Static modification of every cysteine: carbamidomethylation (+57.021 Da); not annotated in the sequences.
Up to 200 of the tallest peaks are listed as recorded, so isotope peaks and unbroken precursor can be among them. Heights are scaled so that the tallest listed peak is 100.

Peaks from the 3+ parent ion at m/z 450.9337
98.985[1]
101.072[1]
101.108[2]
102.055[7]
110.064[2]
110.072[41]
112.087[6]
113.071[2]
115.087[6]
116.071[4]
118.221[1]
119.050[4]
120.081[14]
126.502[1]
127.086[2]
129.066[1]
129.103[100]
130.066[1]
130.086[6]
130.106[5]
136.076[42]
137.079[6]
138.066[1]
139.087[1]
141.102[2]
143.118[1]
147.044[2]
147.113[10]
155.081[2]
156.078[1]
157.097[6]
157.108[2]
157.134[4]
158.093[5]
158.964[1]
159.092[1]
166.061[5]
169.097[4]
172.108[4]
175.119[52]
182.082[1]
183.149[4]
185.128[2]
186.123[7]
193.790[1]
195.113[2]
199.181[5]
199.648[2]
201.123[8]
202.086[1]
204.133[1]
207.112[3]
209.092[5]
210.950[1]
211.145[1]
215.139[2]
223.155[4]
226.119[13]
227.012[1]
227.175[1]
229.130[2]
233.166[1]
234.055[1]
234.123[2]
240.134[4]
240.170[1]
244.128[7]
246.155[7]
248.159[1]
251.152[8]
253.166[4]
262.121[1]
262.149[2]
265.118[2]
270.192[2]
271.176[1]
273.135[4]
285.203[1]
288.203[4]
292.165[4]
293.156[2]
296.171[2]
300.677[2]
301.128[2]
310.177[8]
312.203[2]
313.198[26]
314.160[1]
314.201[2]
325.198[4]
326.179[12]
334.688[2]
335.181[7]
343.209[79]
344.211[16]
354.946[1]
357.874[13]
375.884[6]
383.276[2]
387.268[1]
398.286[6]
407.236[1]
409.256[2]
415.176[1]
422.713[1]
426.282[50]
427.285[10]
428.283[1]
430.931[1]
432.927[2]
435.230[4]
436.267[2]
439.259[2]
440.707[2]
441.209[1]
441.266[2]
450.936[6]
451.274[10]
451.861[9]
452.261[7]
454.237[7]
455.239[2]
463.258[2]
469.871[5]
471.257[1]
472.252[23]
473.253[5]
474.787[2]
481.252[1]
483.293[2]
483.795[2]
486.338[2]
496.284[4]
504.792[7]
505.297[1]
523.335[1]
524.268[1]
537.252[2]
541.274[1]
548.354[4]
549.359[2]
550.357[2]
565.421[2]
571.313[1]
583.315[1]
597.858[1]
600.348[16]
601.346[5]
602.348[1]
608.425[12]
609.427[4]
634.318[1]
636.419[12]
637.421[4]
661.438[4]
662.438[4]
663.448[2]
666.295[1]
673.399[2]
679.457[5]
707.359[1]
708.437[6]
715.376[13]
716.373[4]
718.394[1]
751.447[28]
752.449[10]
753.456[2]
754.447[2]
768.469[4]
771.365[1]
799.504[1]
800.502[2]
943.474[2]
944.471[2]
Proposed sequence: (carb)-LRLPLDKEPAR (confidence 0.99)
Monoisotopic mass: 1349.7779 Da
Explained intensity: 59%
Cleavages seen: 10 of 10
Source protein: Plectin (PLEC, Q15149)
Residues: 1144-1154
Species: Homo sapiens
Residues whose order the peaks leave open: none
Explained peaks: 175.119 y1, 246.155 y2, 343.209 y3, 172.108 y3++, 472.252 y4, 600.348 y5, 300.677 y5++, 715.376 y6, 463.258 y8++, 157.097 b1, 313.198 b2, 426.282 b3, 523.335 b4, 636.419 b5, 751.447 b6, 504.792 b8++, 157.108 y1-H2O, 158.093 y1-NH3, 229.130 y2-NH3, 325.198 y3-H2O, 326.179 y3-NH3, 454.237 y4-H2O, 583.315 y5-NH3, 292.165 y5-NH3++, 296.171 b2-NH3, 409.256 b3-NH3, 253.166 b4-H2O++, 496.284 b8-NH3++, 129.103 a1, 285.203 a2, 398.286 a3, 608.425 a5, 450.936 prec+++, 141.102 internal-PA-CO, 169.097 internal-PA, 183.149 internal-LP-CO, 211.145 internal-LP, 244.128 internal-DK, 270.192 internal-RL, 439.259 internal-LPLD, 101.108 imm K, 102.055 imm E, 112.087 imm R-NH3, 130.106 a1 isotope, 314.201 b2 isotope, 344.211 y3 isotope, 427.285 b3 isotope, 455.239 y4-H2O isotope, 473.253 y4 isotope, 505.297 b8++ isotope, 601.346 y5 isotope, 602.348 y5 2nd isotope, 609.427 a5 isotope, 637.421 b5 isotope, 752.449 b6 isotope, 753.456 b6 2nd isotope

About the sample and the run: The sample material stems from Homo sapiens. The peptides result from digestion with trypsin. Fragmentation by HCD.